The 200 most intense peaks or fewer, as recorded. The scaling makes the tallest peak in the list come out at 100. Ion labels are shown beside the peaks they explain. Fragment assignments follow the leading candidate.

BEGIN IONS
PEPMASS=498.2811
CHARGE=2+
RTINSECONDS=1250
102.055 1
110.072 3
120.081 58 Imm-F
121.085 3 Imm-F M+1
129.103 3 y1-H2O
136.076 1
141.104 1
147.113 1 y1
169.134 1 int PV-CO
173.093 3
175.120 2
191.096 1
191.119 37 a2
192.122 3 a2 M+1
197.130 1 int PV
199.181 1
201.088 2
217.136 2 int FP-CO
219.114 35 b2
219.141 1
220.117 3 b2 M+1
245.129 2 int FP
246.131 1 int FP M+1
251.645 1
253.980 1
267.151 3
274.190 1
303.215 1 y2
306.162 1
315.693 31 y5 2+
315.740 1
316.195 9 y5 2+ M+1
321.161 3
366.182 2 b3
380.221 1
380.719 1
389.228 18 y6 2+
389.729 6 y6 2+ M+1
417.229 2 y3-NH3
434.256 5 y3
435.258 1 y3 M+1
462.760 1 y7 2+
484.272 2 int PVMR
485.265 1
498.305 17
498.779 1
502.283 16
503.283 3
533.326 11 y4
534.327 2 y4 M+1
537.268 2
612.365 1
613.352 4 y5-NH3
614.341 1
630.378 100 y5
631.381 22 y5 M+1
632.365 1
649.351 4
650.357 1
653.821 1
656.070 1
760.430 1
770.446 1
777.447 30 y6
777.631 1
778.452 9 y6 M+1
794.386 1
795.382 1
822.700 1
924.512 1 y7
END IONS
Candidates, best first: {"AFFPVMRK": "high, 99%"}
Mods: none; Molecular formula: C48H74N12O9S; Theoretical neutral mass: 994.5422 Da; Share of listed intensity explained: 83%; Bonds covered: 7 of 7; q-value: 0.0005; Measured neutral mass: 994.548 Da; Order not fixed by the main ion series: none

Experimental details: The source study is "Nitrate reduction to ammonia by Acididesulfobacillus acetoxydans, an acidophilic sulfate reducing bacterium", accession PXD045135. The origin of the sample is Acididesulfobacillus acetoxydans. Conditions of this sample: strain: DSM 29876; material: cells; medium: anoxic basal medium with glycerol and yeast extract; time: mid-exponential phase; treatment: sulfate as electron acceptor (20 mM sulfate). The digestion used trypsin. Acquisition details: instrument Orbitrap Exploris 480, fragmentation HCD.